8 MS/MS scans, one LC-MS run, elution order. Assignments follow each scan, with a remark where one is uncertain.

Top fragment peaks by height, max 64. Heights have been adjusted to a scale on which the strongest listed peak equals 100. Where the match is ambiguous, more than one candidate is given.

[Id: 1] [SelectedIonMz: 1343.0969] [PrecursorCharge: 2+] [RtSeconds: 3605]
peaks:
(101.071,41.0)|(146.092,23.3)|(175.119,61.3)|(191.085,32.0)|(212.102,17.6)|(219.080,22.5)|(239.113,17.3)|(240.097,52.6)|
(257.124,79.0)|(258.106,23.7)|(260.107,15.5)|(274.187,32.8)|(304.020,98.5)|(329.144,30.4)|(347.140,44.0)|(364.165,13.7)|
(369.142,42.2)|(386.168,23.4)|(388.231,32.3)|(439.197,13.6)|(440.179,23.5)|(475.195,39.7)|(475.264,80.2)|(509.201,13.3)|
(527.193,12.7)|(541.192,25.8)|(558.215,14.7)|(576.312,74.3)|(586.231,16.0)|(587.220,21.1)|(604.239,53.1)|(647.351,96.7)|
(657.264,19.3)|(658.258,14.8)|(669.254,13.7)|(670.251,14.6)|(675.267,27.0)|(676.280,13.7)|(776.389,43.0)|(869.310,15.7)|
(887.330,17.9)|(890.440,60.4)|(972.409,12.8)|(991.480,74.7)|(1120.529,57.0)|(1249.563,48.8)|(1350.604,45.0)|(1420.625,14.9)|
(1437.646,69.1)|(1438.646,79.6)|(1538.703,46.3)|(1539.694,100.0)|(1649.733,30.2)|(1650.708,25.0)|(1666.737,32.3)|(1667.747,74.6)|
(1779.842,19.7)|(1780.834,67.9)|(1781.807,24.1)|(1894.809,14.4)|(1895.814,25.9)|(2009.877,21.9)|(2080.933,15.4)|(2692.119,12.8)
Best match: SMQQEANDIQTSTEETNEATSNVR via the M+2 peak [85%] / SMQQEANDIQ(deam)TSTEETNEATSNVR via the M+1 peak [10%] / SMQQEAN(deam)DIQTSTEETNEATSNVR via the M+1 peak [5%]
The extra dalton could be deamidation or an isotope peak.
Molecular formula: C104H171N33O48S
Calculated monoisotopic mass: 2682.1675 Da
Bonds covered: 21 of 23
Protein: Hemolysin secretion protein (HCBAA847_2012, A0AAI8MNZ3)
Protein positions: 253-276
Measured neutral mass: 2684.179 Da (M+2 peak)
Explained peaks, taking the likeliest candidate:
| m/z | ion |
|---|---|
| 101.07 | imm(Q) |
| 175.12 | y1 |
| 191.09 | a2 |
| 219.08 | b2 |
| 257.12 | internal QQ |
| 260.11 | internal MQ |
| 274.19 | y2 |
| 329.14 | internal QEA |
| 347.14 | b3 |
| 386.17 | internal QQE |
| 388.23 | y3 |
| 475.20 | b4 |
| 475.26 | y4 |
| 576.31 | y5 |
| 586.23 | b5-H2O |
| 587.22 | b5-NH3 |
| 604.24 | b5 |
| 647.35 | y6 |
| 657.26 | b6-H2O |
| 658.26 | b6-NH3 |
| 675.27 | b6 |
| 776.39 | y7 |
| 887.33 | b8-NH3 |
| 890.44 | y8 |
| 991.48 | y9 |
| 1120.53 | y10 |
| 1249.56 | y11 |
| 1350.60 | y12 |
| 1420.63 | y13-NH3 |
| 1437.65 | y13 |
| 1438.65 | y13+i |
| 1538.70 | y14 |
| 1539.69 | y14+i |
| 1649.73 | y15-NH3 |
| 1666.74 | y15 |
| 1667.75 | y15+i |
| 1779.84 | y16 |
| 1780.83 | y16+i |

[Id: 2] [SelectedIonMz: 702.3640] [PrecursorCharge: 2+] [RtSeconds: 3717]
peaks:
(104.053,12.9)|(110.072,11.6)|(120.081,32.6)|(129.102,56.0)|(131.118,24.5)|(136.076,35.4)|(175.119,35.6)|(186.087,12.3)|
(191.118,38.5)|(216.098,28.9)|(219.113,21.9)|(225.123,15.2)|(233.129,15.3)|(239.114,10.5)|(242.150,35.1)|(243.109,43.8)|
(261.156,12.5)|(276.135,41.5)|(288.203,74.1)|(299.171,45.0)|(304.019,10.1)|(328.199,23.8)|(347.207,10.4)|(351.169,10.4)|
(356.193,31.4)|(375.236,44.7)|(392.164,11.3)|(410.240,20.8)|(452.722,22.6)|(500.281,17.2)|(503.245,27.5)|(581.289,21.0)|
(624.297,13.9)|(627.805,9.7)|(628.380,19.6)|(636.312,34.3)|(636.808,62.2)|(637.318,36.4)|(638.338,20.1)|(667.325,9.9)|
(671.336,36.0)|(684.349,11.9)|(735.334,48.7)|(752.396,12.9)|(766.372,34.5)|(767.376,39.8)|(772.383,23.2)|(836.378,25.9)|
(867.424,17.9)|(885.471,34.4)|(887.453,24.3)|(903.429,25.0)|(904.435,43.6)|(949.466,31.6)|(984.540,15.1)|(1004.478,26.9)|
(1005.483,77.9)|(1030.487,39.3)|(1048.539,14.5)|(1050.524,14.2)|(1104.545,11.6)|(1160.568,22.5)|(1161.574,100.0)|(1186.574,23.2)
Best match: IQGVTHEFDSIR via the M+2 peak [99%]
Molecular formula: C61H96N18O20
Calculated monoisotopic mass: 1400.7048 Da
Bonds covered: 8 of 11
Protein: DNA-directed RNA polymerase subunit alpha (rpoA, A0AAI8QGM9)
Protein positions: 61-72
Measured neutral mass: 1402.713 Da (M+2 peak)
Explained peaks:
| m/z | ion |
|---|---|
| 110.07 | imm(H) |
| 120.08 | imm(F) |
| 175.12 | y1 |
| 225.12 | b2-NH3 |
| 242.15 | b2 |
| 288.20 | y2 |
| 299.17 | b3 |
| 375.24 | y3 |
| 766.37 | y6 |
| 767.38 | y6+i |
| 903.43 | y7 |
| 904.44 | y7+i |
| 1004.48 | y8 |
| 1005.48 | y8+i |
| 1160.57 | y10 |
| 1161.57 | y10+i |

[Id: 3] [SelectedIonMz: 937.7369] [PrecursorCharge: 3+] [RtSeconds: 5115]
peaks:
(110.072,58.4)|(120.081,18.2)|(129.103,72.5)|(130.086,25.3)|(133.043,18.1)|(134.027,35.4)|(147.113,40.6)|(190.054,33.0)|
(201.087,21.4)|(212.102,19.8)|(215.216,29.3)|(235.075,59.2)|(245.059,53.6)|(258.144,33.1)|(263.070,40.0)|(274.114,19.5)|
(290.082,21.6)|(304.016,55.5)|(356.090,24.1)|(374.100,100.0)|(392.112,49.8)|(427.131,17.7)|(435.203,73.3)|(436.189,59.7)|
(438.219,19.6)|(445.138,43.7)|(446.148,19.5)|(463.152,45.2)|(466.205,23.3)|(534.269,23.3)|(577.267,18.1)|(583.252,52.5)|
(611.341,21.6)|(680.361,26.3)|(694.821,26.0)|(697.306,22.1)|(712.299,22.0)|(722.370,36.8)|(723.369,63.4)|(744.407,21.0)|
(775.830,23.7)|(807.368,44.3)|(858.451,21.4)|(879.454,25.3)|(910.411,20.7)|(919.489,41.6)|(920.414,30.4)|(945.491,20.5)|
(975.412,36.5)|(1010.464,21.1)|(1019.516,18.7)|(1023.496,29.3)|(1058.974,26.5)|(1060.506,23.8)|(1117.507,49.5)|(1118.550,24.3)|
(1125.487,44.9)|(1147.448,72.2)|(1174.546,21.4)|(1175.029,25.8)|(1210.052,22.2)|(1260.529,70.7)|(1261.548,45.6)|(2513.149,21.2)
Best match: C(cam)TEAVDN(deam)HVEEHKLGDFMNFC(cam)EK via the M+1 peak [90%]
Molecular formula: C118H176N32O42S3
Calculated monoisotopic mass: 2809.1782 Da
Bonds covered: 11 of 22
Measured neutral mass: 2810.189 Da (M+1 peak)
Explained peaks:
| m/z | ion |
|---|---|
| 110.07 | imm(H) |
| 120.08 | imm(F) |
| 129.10 | y1-H2O |
| 130.09 | y1-NH3 |
| 133.04 | a1 |
| 147.11 | y1 |
| 258.14 | y2-H2O |
| 436.19 | y3 |
| 583.25 | y4 |
| 694.82 | y11²⁺ |
| 697.31 | y5 |
| 775.83 | b13²⁺ |
| 975.41 | y7 |
| 1010.46 | y16²⁺ |
| 1058.97 | y17-H2O²⁺ |
| 1125.49 | y18²⁺ |
| 1147.45 | y9 |
| 1175.03 | y19²⁺ |
| 1260.53 | y10 |

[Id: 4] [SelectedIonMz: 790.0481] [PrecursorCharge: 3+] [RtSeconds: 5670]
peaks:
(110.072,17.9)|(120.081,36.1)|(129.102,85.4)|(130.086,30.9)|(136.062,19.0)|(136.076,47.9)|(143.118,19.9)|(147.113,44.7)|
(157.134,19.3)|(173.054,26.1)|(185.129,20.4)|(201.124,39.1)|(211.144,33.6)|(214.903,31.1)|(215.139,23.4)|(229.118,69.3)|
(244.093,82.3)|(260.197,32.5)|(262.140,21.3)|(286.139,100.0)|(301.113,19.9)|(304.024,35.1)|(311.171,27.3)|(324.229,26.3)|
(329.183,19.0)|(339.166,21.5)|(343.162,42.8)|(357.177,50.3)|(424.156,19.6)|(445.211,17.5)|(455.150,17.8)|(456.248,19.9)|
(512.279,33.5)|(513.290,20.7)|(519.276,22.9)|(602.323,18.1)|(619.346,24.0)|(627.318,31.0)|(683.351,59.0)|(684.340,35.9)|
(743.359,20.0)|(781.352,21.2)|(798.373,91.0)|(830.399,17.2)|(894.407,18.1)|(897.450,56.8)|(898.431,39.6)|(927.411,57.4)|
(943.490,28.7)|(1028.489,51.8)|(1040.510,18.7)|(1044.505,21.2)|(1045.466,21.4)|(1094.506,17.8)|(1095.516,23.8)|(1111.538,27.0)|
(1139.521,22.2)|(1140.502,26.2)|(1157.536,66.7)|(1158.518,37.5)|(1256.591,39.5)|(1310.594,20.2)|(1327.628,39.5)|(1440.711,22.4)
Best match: IDGAVGNQGDIAVEMVN(deam)GNHDLK via the M+1 peak [70%] / IDGAVGNQGDIAVEMVNGN(deam)HDLK via the M+1 peak [20%]
Protein: Flagellin (flaA_1, A0AAI8MLL7)
Protein positions: 311-333
Measured neutral mass: 2367.122 Da (M+1 peak)
Explained peaks, taking the likeliest candidate:
| m/z | ion |
|---|---|
| 110.07 | imm(H) |
| 129.10 | y1-H2O |
| 130.09 | y1-NH3 |
| 147.11 | y1 |
| 157.13 | internal IA-CO |
| 173.05 | internal DG |
| 185.13 | internal IA |
| 201.12 | a2 |
| 229.12 | b2 |
| 244.09 | internal DGA |
| 260.20 | y2 |
| 286.14 | b3 |
| 301.11 | internal QGD |
| 329.18 | a4 |
| 339.17 | b4-H2O |
| 343.16 | internal DGAV |
| 357.18 | b4 |
| 424.16 | internal N(deam)GNH |
| 456.25 | b5 |
| 512.28 | y4 |
| 627.32 | b7 |
| 683.35 | y6 |
| 781.35 | y7-NH3 |
| 798.37 | y7 |
| 897.45 | y8 |
| 927.41 | b10 |
| 1028.49 | y9 |
| 1040.51 | b11 |
| 1045.47 | b21-H2O²⁺ |
| 1094.51 | b12-NH3 |
| 1095.52 | b12-NH3+i |
| 1111.54 | b12 |
| 1139.52 | y10-H2O |
| 1140.50 | y10-NH3 |
| 1157.54 | y10 |
| 1256.59 | y11 |
| 1310.59 | y12-NH3 |
| 1327.63 | y12 |
| 1440.71 | y13 |

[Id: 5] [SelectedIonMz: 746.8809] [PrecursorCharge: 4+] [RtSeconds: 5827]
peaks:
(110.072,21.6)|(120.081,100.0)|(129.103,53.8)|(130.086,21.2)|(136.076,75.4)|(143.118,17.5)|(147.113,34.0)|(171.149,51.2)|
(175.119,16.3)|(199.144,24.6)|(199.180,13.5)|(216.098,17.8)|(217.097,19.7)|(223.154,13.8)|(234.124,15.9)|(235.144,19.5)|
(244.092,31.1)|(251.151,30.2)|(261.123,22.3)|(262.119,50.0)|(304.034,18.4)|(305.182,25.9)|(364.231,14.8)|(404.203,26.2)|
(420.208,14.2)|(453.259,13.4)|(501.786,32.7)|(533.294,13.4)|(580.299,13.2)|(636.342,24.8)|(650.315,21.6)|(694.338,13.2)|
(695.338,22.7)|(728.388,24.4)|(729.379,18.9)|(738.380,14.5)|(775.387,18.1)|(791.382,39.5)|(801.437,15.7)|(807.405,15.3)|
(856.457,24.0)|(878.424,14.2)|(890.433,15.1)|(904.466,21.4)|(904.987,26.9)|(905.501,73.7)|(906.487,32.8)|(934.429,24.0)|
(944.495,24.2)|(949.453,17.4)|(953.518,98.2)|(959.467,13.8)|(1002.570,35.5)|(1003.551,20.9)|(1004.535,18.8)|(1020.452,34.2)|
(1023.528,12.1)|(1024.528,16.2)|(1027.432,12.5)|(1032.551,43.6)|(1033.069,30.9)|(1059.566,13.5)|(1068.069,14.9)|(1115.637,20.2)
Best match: FNSSGINEAGTPPPRPMDIPPFKIDGTK via the M+1 peak [90%]
Molecular formula: C133H207N35O41S
Calculated monoisotopic mass: 2982.4909 Da
Bonds covered: 13 of 27
Protein: Ubiquinol cytochrome c oxidoreductase (petA, A0AAI8MKN1)
Protein positions: 123-150
Measured neutral mass: 2983.494 Da (M+1 peak)
Explained peaks:
| m/z | ion |
|---|---|
| 120.08 | imm(F) |
| 129.10 | y1-H2O |
| 130.09 | y1-NH3 |
| 147.11 | y1 |
| 216.10 | internal NE-CO |
| 234.12 | a2 |
| 244.09 | internal NE |
| 262.12 | b2 |
| 305.18 | y3 |
| 420.21 | y4 |
| 453.26 | y8²⁺ |
| 501.79 | y9²⁺ |
| 533.29 | y5 |
| 694.34 | internal PPRPMD |
| 695.34 | internal PPRPMD+i |
| 856.46 | y15²⁺ |
| 904.99 | y16²⁺ |
| 905.50 | y8 |
| 953.52 | y17²⁺ |
| 1002.57 | y9 |
| 1032.55 | y19²⁺ |
| 1059.57 | y20-NH3²⁺ |
| 1068.07 | y20²⁺ |
| 1115.64 | y10 |

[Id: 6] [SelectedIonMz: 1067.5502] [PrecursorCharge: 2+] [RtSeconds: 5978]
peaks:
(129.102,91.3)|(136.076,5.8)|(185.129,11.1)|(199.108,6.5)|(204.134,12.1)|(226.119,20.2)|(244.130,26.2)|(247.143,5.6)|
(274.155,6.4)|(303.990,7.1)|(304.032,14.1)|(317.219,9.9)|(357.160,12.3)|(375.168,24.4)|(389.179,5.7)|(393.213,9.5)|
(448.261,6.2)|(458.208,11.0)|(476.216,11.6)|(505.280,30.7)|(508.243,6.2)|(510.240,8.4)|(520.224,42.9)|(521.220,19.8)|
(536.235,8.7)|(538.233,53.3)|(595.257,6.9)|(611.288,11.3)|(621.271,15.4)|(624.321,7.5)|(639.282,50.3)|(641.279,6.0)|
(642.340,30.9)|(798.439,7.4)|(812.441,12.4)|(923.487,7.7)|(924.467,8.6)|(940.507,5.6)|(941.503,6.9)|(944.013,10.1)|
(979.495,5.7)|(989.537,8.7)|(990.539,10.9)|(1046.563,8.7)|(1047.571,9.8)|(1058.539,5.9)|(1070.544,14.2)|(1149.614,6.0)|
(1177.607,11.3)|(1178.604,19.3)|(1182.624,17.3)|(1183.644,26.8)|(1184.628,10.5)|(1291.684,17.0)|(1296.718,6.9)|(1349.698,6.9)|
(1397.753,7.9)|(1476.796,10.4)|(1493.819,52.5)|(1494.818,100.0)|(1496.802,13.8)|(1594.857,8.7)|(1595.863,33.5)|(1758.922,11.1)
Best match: MDKYTPTIIEQ(deam)GIHGMIGK via the M+1 peak [50%] / MDKYTPTIIEQGIHGMIGK via the M+2 peak [40%]
The extra dalton could be deamidation or an isotope peak.
Protein: Fumarate hydratase (HCBAA847_0870, A0AAI8MM29)
Protein positions: 86-104
Measured neutral mass: 2133.086 Da (M+1 peak)
Explained peaks, taking the likeliest candidate:
| m/z | ion |
|---|---|
| 129.10 | y1-H2O |
| 136.08 | imm(Y) |
| 199.11 | internal TP |
| 204.13 | y2 |
| 244.13 | internal DK |
| 317.22 | y3 |
| 357.16 | b3-H2O |
| 375.17 | b3 |
| 393.21 | internal KYT |
| 448.26 | y4 |
| 505.28 | y5 |
| 508.24 | internal DKYT |
| 510.24 | a4 |
| 520.22 | b4-H2O |
| 538.23 | b4 |
| 611.29 | a5 |
| 621.27 | b5-H2O |
| 639.28 | b5 |
| 642.34 | y6 |
| 798.44 | y15²⁺ |
| 812.44 | y8 |
| 924.47 | y9-NH3 |
| 941.50 | y9 |
| 944.01 | y17²⁺ |
| 1058.54 | parent-NH3²⁺ |
| 1070.54 | y10 |
| 1296.72 | y12 |
| 1397.75 | y13 |
| 1476.80 | y14-H2O |
| 1494.82 | y14 |
| 1595.86 | y15 |
| 1758.92 | y16 |

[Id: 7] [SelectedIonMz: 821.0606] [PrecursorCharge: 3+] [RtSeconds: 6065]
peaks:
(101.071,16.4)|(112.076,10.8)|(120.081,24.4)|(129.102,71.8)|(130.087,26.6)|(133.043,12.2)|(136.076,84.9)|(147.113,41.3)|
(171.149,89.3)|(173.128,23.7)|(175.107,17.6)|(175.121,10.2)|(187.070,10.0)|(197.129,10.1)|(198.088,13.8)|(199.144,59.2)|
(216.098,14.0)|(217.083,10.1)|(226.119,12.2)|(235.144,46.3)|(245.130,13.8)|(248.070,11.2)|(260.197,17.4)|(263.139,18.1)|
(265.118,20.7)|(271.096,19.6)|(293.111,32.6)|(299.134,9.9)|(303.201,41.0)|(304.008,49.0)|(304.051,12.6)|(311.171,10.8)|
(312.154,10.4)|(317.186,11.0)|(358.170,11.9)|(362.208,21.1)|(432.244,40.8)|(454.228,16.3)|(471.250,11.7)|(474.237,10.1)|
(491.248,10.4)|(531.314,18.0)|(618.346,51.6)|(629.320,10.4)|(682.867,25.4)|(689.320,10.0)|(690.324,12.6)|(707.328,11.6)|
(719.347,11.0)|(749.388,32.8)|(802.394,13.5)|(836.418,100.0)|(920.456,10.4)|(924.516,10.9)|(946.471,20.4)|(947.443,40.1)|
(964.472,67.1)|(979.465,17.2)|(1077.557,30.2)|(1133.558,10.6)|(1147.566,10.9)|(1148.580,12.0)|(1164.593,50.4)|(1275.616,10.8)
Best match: VVYEN(deam)TLSC(cam)TQSLQSMSVEGVK via the M+1 peak [90%]
Molecular formula: C103H170N26O39S2
Calculated monoisotopic mass: 2459.1560 Da
Bonds covered: 14 of 21
Protein: Elongation factor Ts (tsf, A0AAI8QG51)
Protein positions: 101-122
Measured neutral mass: 2460.160 Da (M+1 peak)
Explained peaks:
| m/z | ion |
|---|---|
| 101.07 | imm(Q) |
| 129.10 | y1-H2O |
| 130.09 | y1-NH3 |
| 133.04 | imm(C(cam)) |
| 136.08 | imm(Y) |
| 147.11 | y1 |
| 171.15 | a2 |
| 187.07 | internal EG |
| 198.09 | internal QS-H2O |
| 199.14 | b2 |
| 216.10 | internal QS |
| 217.08 | internal N(deam)T |
| 235.14 | internal VY-CO |
| 248.07 | internal SC(cam) |
| 263.14 | internal VY |
| 265.12 | internal YE-CO |
| 293.11 | internal YE |
| 303.20 | y3 |
| 362.21 | b3 |
| 432.24 | y4 |
| 474.24 | y9-NH3²⁺ |
| 491.25 | b4 |
| 531.31 | y5 |
| 618.35 | y6 |
| 689.32 | b6-H2O |
| 690.32 | b6-H2O+i |
| 707.33 | b6 |
| 749.39 | y7 |
| 802.39 | b7-H2O |
| 836.42 | y8 |
| 946.47 | y9-H2O |
| 947.44 | y9-NH3 |
| 964.47 | y9 |
| 1077.56 | y10 |
| 1147.57 | y11-NH3 |
| 1164.59 | y11 |
| 1275.62 | y12-NH3 |

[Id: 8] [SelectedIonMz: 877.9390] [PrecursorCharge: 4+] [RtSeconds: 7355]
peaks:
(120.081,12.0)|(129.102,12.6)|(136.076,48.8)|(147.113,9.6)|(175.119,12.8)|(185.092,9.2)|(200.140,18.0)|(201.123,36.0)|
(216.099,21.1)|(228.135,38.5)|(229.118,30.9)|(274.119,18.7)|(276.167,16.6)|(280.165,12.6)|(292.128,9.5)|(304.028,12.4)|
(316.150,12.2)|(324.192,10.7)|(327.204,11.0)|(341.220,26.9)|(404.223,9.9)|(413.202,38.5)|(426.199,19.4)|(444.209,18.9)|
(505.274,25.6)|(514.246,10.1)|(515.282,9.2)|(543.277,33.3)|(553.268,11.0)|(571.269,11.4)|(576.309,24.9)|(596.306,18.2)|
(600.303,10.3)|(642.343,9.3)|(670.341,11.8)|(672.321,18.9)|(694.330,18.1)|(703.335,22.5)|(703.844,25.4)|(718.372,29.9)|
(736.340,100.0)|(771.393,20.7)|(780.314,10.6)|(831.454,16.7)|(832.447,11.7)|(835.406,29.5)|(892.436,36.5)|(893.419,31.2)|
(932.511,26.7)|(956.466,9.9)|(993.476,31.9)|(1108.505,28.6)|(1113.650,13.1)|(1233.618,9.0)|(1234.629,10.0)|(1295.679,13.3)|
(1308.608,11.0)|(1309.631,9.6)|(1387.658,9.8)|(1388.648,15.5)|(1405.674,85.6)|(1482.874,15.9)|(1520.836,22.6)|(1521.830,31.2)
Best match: DLSQVEVGGASESYQIINIVPSLDTGVC(cam)ATQTR via the M+1 peak [95%]
Molecular formula: C148H243N41O55S
Calculated monoisotopic mass: 3506.7199 Da
Bonds covered: 19 of 32
Protein: Thiol peroxidase (tpx, A0AAI8MN53)
Protein positions: 32-64
Measured neutral mass: 3507.727 Da (M+1 peak)
Explained peaks:
| m/z | ion |
|---|---|
| 136.08 | imm(Y) |
| 175.12 | y1 |
| 185.09 | internal PS |
| 200.14 | internal QV-CO |
| 201.12 | a2 |
| 216.10 | internal SQ |
| 228.14 | internal QV |
| 229.12 | b2 |
| 276.17 | y2 |
| 292.13 | internal YQ |
| 316.15 | b3 |
| 327.20 | internal NIV |
| 341.22 | internal IIN |
| 404.22 | y3 |
| 413.20 | internal PSLD |
| 426.20 | b4-H2O |
| 444.21 | b4 |
| 505.27 | y4 |
| 515.28 | a5 |
| 543.28 | b5 |
| 571.27 | internal PSLDTG |
| 576.31 | y5 |
| 672.32 | b6 |
| 694.33 | y13-H2O²⁺ |
| 703.34 | y13²⁺ |
| 736.34 | y6 |
| 771.39 | b7 |
| 835.41 | y7 |
| 892.44 | y8 |
| 956.47 | b10 |
| 993.48 | y9 |
| 1108.51 | y10 |
| 1308.61 | y12 |
| 1387.66 | y13-H2O |
| 1388.65 | y13-NH3 |
| 1405.67 | y13 |

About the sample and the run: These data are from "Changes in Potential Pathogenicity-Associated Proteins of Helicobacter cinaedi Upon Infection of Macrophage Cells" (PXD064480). Sample origin: Helicobacter cinaedi CCUG 18818 = ATCC BAA-847. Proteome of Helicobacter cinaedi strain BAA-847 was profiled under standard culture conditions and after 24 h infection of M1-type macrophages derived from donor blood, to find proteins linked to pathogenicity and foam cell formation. Experimental condition: strain: ATCC BAA-847. Digested with trypsin. These spectra were measured on Q Exactive HF.